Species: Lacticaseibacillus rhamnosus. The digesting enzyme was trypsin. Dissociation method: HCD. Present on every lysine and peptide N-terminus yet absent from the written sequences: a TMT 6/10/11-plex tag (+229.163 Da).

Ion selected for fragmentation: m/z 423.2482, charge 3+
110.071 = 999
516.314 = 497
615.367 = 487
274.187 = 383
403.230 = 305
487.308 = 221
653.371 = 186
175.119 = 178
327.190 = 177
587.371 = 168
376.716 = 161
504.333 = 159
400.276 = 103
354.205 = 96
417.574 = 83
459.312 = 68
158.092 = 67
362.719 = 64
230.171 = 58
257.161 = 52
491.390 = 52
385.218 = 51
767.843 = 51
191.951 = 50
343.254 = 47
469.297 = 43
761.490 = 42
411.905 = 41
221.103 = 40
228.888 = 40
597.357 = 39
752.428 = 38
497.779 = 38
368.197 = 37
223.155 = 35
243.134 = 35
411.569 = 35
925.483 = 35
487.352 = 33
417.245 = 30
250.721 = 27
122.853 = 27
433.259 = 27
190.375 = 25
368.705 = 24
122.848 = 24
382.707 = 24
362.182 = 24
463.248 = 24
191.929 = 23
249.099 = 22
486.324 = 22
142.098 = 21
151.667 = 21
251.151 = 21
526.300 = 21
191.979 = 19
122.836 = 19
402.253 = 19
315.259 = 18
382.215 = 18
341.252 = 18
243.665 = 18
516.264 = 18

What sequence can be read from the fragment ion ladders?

The precursor at m/z 423.2482, charge 3+, has a neutral mass of 1266.723 Da.

The y series is read from the C-terminus and starts from water plus a proton (19.018):
y1 175.119: +156.101 = R
y2 274.187: +99.068 = V
y3 403.230: +129.043 = E
y4 516.314: +113.084 = L/I
y5 653.371: +137.057 = H
y(n) 925.483: +272.112 = a gap that this step does not resolve
Mass difference, last y ion to MH+: 342.25 = L/I with the terminal +229.16

b ladder as read from the N-terminus, with a proton (1.007) as the base:
b1 343.254: +342.247 = L/I with the terminal +229.16
b2 400.276: +57.022 = G
b3 487.308: +87.032 = S
b4 615.367: +128.059 = Q
b5 752.428: +137.061 = H

Answer: the peptide is LGSQHIEVR, with calculated mass 1266.725 Da. The steps do not tell L from I, so the letters chosen there are not shown by the ladders.

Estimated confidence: 0.99
Annotation: 175.119 [y1], 274.187 [y2], 403.230 [y3], 516.314 [y4], 653.371 [y5], 327.190 [y5^2], 925.483 [y8], 463.248 [y8^2], 343.254 [b1], 400.276 [b2], 487.308 [b3], 615.367 [b4], 752.428 [b5], 376.716 [b5^2], 433.259 [b6^2], 497.779 [b7^2], 158.092 [y1-NH3], 257.161 [y2-NH3], 385.218 [y3-H2O], 382.215 [y6-H2O^2], 382.707 [y6-NH3^2], 469.297 [b3-H2O], 597.357 [b4-H2O], 315.259 [a1], 459.312 [a3], 587.371 [a4], 417.245 [parent-H2O^3], 417.574 [parent-NH3^3], 223.155 [HI-CO internal], 243.134 [IE internal], 251.151 [HI internal], 110.071 [imm H], 230.171 [whole tag]